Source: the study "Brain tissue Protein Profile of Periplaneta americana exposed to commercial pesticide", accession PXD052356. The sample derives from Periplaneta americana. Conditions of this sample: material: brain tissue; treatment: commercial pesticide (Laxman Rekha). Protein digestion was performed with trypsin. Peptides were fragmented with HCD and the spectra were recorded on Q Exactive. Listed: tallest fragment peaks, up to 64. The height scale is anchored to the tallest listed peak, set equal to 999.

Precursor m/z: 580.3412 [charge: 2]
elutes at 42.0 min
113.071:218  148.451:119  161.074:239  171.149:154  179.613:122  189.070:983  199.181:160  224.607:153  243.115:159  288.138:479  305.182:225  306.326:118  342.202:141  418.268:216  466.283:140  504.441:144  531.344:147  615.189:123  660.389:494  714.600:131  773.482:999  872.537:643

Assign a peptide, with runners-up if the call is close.
1. GMVVLEILGTK, very strong

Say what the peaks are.
y7 773.482 | b2 189.070 | y8 872.537 | y6 660.389 | b3 288.138 | a2 161.074 | y3 305.182 | y4 418.268 | y5 531.344 | int VLE 342.202